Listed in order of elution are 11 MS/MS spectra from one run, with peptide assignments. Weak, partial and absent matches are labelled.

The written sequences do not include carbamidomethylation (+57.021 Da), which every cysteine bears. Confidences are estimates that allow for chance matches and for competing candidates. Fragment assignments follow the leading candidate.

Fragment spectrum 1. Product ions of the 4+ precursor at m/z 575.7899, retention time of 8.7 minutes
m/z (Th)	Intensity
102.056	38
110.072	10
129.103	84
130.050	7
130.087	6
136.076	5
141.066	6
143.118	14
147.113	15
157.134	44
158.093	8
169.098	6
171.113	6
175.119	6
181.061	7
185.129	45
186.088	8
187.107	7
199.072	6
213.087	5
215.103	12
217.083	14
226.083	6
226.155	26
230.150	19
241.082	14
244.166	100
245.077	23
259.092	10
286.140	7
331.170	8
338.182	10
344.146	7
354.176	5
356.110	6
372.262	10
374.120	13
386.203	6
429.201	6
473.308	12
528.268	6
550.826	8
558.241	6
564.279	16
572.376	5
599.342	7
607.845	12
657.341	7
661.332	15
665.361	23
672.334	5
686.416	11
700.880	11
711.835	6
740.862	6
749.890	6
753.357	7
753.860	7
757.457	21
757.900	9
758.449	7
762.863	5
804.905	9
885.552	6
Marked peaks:
147.113	y1
244.166	y2
372.262	y3
473.308	y4
572.376	y5
686.416	y6
757.457	y7
885.552	y8
550.826	y10(2+)
607.845	y11(2+)
665.361	y12(2+)
700.880	y13(2+)
757.900	y14(2+)
185.129	b2
528.268	b5
129.103	y1-18
130.087	y1-17
226.155	y2-18
157.134	a2
143.118	internal AV-28
158.093	internal NA-28
171.113	internal AV
186.088	internal NA
187.107	internal VD-28
215.103	internal VD
217.083	internal DE-28
230.150	internal TK
241.082	internal EE-18
245.077	internal DE
259.092	internal EE
286.140	internal AVD
344.146	internal VDE
356.110	internal DEE-18
374.120	internal DEE
386.203	internal ANVT
102.056	immonium E
Assignment: LAVDEEENADNNTKANVTKPK, firm, 99%
Modified residues: none | Stretches of unproven order: L1-A2, V3-E5, N12-T13

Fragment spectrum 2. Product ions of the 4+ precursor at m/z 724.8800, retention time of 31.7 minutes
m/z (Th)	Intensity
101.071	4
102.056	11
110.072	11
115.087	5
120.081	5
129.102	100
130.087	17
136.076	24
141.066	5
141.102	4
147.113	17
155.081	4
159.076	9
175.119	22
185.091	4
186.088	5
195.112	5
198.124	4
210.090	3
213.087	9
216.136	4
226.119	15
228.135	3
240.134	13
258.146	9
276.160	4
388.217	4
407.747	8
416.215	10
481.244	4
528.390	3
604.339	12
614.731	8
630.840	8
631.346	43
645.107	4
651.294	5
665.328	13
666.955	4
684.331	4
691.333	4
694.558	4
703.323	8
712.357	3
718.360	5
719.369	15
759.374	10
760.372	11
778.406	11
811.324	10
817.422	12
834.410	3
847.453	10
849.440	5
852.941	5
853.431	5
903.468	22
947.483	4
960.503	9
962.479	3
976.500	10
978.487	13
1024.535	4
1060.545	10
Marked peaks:
175.119	y1
604.339	y6
719.369	y7
847.453	y8
976.500	y9
817.422	y15(2+)
852.941	y16(2+)
903.468	y17(2+)
1024.535	y19(2+)
665.328	b7
778.406	b8
849.440	b9
978.487	b10
416.215	b9-18(2+)
481.244	b10-17(2+)
228.135	internal AGV
240.134	internal GVT-18
258.146	internal GVT
388.217	internal TASK
101.071	immonium Q
102.056	immonium E
136.076	immonium Y
Assignment: KTGSYGALAEITASKEGQKEKDTAGVTR, good, 90%
Modified residues: none | Stretches of unproven order: K1-A7, S14-K19, T23-T27

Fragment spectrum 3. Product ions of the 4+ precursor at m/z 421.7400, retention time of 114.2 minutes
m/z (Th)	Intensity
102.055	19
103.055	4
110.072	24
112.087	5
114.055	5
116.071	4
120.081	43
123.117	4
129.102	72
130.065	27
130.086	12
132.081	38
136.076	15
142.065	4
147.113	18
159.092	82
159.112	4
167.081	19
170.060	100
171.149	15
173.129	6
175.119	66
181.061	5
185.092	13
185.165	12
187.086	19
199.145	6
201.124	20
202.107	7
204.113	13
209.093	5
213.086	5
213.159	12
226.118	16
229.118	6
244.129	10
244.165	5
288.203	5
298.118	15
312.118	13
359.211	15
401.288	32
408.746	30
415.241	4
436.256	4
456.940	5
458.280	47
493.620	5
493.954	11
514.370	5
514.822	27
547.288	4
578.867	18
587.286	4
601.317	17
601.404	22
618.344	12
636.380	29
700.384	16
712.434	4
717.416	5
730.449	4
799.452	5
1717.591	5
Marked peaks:
175.119	y1
618.344	y4
717.416	y5
359.211	y5(2+)
408.746	y6(2+)
458.280	y7(2+)
514.822	y8(2+)
578.867	y9(2+)
636.380	y10(2+)
456.940	y11(3+)
415.241	y3-17
601.317	y4-17
700.384	y5-17
799.452	y6-17
298.118	b2-17
112.087	immonium R-17
159.092	immonium W
Assignment: WQPDKLVVVWTRR as its M+1 isotope, tentative, 55%; WQ(deam)PDKLVVVWTRR, speculative, 35%
The extra dalton could be deamidation or an isotope peak.

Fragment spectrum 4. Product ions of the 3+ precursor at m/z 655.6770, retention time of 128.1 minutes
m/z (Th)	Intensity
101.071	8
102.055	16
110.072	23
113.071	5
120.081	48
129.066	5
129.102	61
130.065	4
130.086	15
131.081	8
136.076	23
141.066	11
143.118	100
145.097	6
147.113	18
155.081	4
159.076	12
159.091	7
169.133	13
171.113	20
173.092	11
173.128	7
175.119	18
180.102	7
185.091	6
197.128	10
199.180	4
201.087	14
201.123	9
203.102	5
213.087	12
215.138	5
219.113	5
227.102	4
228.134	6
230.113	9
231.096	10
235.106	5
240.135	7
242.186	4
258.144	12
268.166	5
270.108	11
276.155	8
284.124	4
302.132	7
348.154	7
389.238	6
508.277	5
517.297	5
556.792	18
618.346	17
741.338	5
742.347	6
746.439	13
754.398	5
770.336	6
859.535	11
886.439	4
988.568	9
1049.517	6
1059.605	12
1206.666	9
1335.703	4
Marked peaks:
147.113	y1
276.155	y2
389.238	y3
517.297	y4
618.346	y5
746.439	y6
859.535	y7
988.568	y8
1059.605	y9
1206.666	y10
1335.703	y11
754.398	y13(2+)
171.113	b2
228.134	b3
129.102	y1-18
130.086	y1-17
258.144	y2-18
741.338	b8-18
143.118	a2
131.081	internal GT-28
141.066	internal GT-18
145.097	internal TA-28
155.081	internal TA-18
159.076	internal GT
173.092	internal TA
201.087	internal AE
203.102	internal TE-28
213.087	internal TE-18
219.113	internal FA
230.113	internal TQ
231.096	internal TE
242.186	internal LK
284.124	internal ETA-18
302.132	internal ETA
348.154	internal AEF
101.071	immonium Q
102.055	immonium E
120.081	immonium F
Assignment: GLGTETAEFAELKTQIEK, firm, 99%
Modified residues: none | Stretches of unproven order: G1-L2, T4-E5, T6-A7

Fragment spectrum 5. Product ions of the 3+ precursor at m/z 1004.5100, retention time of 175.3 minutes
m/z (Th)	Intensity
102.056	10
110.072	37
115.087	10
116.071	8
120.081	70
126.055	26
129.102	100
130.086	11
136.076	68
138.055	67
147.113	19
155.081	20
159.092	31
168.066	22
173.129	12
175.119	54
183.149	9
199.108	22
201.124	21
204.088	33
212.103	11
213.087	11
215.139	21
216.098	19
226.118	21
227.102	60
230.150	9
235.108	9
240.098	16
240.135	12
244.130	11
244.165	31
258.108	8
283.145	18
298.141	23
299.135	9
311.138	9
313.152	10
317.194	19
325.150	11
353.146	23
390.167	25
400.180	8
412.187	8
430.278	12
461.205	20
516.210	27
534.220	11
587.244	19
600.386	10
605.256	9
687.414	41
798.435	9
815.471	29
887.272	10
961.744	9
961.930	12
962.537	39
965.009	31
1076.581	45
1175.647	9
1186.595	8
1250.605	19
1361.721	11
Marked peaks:
175.119	y1
317.194	y3
430.278	y4
600.386	y6
687.414	y7
815.471	y8
962.537	y9
1076.581	y10
1175.647	y11
1361.721	y13
311.138	b2
412.187	b3
1250.605	b10
798.435	y8-17
283.145	a2
298.141	internal PEA
299.135	internal PSN
400.180	internal PSNT
102.056	immonium E
120.081	immonium F
136.076	immonium Y
159.092	immonium W
Assignment: FYTKWNPEALPSNTGEVNFQSGIIAAR as its M+1 isotope, good, 90%
Modified residues: none | Stretches of unproven order: F1-Y2, K4-L10, P11-T14, G15-E16, G22-I23

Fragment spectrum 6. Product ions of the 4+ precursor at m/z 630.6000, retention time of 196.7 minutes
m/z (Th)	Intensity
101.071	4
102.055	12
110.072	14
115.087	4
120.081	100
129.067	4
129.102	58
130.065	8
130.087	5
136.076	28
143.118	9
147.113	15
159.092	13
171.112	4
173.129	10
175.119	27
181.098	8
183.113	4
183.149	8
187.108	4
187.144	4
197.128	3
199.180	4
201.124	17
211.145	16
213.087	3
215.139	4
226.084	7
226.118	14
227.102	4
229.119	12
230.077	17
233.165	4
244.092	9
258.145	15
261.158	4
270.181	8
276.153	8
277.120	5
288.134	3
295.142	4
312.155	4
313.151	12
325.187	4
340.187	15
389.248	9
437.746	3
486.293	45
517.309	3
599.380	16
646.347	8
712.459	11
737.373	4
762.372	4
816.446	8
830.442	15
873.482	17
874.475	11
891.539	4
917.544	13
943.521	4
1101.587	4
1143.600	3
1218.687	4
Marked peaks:
147.113	y1
276.153	y2
486.293	y4
599.380	y5
712.459	y6
389.248	b3
1218.687	b10
129.102	y1-18
130.087	y1-17
258.145	y2-18
340.187	internal PLE
102.055	immonium E
120.081	immonium F
Assignment: FKLPTKNEFIPTN(deam)FEILPLEK, fair, 80%; FKLPTKN(deam)EFIPTNFEILPLEK, speculative, 10%
Positional isomers that this scan does not fully resolve.

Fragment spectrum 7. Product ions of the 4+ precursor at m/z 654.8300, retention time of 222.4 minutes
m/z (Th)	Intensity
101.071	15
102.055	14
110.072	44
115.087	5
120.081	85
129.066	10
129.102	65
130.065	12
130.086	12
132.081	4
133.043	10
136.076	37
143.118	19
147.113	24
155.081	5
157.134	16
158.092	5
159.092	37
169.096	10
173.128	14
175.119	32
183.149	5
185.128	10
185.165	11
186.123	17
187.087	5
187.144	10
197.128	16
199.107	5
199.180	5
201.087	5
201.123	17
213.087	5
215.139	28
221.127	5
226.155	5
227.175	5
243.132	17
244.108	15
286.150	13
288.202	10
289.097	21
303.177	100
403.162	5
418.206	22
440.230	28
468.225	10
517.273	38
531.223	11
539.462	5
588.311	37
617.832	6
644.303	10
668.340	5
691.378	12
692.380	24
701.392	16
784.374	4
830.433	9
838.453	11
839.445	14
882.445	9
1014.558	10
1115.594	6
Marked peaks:
175.119	y1
303.177	y2
418.206	y3
517.273	y4
588.311	y5
701.392	y6
830.433	y7
1014.558	y9
1115.594	y10
243.132	b2
403.162	b3
531.223	b4
644.303	b5
158.092	y1-17
286.150	y2-17
617.832	y11-18(2+)
691.378	y12-18(2+)
215.139	a2
157.134	internal AL-28
185.128	internal AL
289.097	internal CQ
101.071	immonium Q
102.055	immonium E
110.072	immonium H
120.081	immonium F
133.043	immonium C(cam)
Assignment: LECQINSALTSFHTALELAVDQR, firm, 99%
Modified residues: only the fixed ones | Stretches of unproven order: L1-E2, N6-H13, A15-L16

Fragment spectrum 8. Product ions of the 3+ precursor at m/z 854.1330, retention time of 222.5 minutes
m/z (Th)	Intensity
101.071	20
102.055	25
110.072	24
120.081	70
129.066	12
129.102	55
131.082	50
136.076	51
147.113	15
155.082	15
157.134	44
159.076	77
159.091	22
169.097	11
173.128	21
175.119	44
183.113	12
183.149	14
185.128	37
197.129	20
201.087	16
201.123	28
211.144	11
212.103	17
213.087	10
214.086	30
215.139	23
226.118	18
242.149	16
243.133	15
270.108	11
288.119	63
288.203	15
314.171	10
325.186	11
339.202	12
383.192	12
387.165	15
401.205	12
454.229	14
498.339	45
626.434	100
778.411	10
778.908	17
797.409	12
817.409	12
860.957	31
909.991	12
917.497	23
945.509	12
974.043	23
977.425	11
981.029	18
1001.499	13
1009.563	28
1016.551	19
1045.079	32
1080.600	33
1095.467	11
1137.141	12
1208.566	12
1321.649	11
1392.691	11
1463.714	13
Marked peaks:
147.113	y1
626.434	y5
860.957	y14(2+)
917.497	y15(2+)
974.043	y16(2+)
1009.563	y17(2+)
1045.079	y18(2+)
1080.600	y19(2+)
1137.141	y20(2+)
159.076	b2
288.119	b3
401.205	b4
129.102	y1-18
270.108	b3-18
383.192	b4-18
454.229	b5-18
131.082	a2
314.171	internal AEL
102.055	immonium E
136.076	immonium Y
Assignment: SAELAAALLSIYMERAEDLPLRK, good, 90%
Modified residues: none | Stretches of unproven order: S1-A2, S10-D18, L19-R22

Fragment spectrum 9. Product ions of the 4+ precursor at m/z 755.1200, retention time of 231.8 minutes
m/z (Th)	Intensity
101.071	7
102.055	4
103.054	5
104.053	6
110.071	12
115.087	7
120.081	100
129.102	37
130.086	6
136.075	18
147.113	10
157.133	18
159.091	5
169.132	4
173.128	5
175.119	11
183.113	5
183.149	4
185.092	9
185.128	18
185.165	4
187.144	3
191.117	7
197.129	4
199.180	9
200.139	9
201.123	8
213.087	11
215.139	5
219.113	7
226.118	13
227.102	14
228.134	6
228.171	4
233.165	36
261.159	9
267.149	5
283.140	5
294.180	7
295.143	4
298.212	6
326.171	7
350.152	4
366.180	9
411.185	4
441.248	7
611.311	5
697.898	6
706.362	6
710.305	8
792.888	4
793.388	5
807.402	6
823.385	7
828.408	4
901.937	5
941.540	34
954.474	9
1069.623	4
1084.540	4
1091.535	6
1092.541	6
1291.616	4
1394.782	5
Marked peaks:
147.113	y1
294.180	y2
441.248	y3
706.362	y5
807.402	y6
954.474	y7
1091.535	y8
792.888	y12(2+)
828.408	y13(2+)
901.937	y14(2+)
261.159	b2
129.102	y1-18
130.086	y1-17
233.165	a2
283.140	internal PQG
326.171	internal IPD
350.152	internal MFA
366.180	internal FAF
611.311	internal PQGTNL
101.071	immonium Q
104.053	immonium M
110.071	immonium H
120.081	immonium F
793.388	y12(2+) isotope
1092.541	y8 isotope
Assignment: FIPDPQGTNLMFAFFAQHFTHQFFK as its M+1 isotope, tentative, 60%; FIPDPQGTN(deam)LMFAFFAQHFTHQFFK, speculative, 15%; FIPDPQ(deam)GTNLMFAFFAQHFTHQFFK, speculative, 10%

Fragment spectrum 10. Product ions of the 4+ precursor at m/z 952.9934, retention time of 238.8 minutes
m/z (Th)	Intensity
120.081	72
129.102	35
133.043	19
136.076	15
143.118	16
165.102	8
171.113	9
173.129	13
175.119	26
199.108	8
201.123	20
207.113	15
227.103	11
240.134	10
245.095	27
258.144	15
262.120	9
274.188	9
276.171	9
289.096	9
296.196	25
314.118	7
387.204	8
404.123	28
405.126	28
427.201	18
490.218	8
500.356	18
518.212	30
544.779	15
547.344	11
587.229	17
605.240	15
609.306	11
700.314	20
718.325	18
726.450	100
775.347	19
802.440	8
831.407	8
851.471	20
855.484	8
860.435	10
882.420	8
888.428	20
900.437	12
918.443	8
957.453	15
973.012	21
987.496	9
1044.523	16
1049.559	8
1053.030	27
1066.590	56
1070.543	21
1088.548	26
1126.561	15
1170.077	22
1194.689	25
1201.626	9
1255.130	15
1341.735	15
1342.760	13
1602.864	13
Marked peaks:
175.119	y1
274.188	y2
500.356	y4
726.450	y6
1066.590	y9
1194.689	y10
1602.864	y14
851.471	y15(2+)
973.012	y18(2+)
1053.030	y19(2+)
1126.561	y20(2+)
1170.077	y21(2+)
1255.130	y23(2+)
201.123	b2
718.325	b6
831.407	b7
918.443	b8
1088.548	b10
1201.626	b11
1049.559	y9-17
1044.523	y19-17(2+)
296.196	b3-18
700.314	b6-18
900.437	b8-18
1070.543	b10-18
173.129	a2
143.118	internal LG-28
171.113	internal LG
199.108	internal PE-28
227.103	internal PE
240.134	internal SLG-18
245.095	internal PM(ox)
258.144	internal SLG
262.120	internal GGF
276.171	internal FK
289.096	internal CGA
404.123	internal CGAD
405.126	internal PM(ox)C
518.212	internal IPM(ox)C
605.240	internal PM(ox)CLS
120.081	immonium F
133.043	immonium C(cam)
Assignment: ISIPM(ox)CLSLGLVGLSFCGADVGGFFKNPEPELLVR, firm, 98%
Modified residues: oxidation on M5 | Stretches of unproven order: I1-S2, I3-C6, L9-G10, G13-L14, G18-D20, G22-F25, N27-E29, P30-E31

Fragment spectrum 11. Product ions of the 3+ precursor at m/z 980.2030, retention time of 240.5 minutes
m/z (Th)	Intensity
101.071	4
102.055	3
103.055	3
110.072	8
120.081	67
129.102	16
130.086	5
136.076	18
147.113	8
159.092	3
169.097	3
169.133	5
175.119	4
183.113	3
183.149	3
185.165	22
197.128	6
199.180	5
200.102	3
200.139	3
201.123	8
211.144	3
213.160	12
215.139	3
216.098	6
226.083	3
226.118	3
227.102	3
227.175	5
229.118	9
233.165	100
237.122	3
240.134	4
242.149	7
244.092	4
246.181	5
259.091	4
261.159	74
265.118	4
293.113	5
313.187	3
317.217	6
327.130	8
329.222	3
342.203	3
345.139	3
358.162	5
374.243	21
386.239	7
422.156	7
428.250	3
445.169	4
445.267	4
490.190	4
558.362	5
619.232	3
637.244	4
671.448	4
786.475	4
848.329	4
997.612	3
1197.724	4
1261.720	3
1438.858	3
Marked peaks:
147.113	y1
246.181	y2
317.217	y3
558.362	y5
671.448	y6
786.475	y7
1261.720	y11
261.159	b2
374.243	b3
129.102	y1-18
130.086	y1-17
428.250	y4-17
1197.724	y11-64
1438.858	y13-64
233.165	a2
183.113	internal TV-18
185.165	internal LV-28
199.180	internal IL-28
200.102	internal QA
201.123	internal TV
213.160	internal LV
216.098	internal NT
226.083	internal EN-18
227.175	internal IL
229.118	internal VE
237.122	internal TY-28
242.149	internal LQ
244.092	internal EN
259.091	internal EE
265.118	internal TY
293.113	internal YE
313.187	internal LQA
327.130	internal ENT-18
342.203	internal LVE
345.139	internal ENT
358.162	internal EEV
422.156	internal YEE
101.071	immonium Q
102.055	immonium E
120.081	immonium F
136.076	immonium Y
Assignment: FILVENTYEEVVLQTVM(ox)KDILQAVK, good, 90%
Modified residues: oxidation on M17 | Stretches of unproven order: F1-I2, V4-Q14, T15-K18, L21-Q22

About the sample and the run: Sample species: Homo sapiens. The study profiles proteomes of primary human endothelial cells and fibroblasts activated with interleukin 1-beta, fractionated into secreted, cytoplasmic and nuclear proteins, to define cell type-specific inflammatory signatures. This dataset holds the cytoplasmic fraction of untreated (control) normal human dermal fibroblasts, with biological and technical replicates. Cells fractionated into secreted, cytoplasmic and nuclear fractions; proteins digested for bottom-up data-dependent LC-MS/MS on a Q Exactive Orbitrap; MaxQuant label-free quantification. Recorded for this sample: material: primary fibroblasts; treatment: untreated control; extract: cytoplasmic fraction; method: LC-MS/MS data-dependent, Q Exactive, label-free. The proteins had been digested by trypsin. Fragmentation = HCD.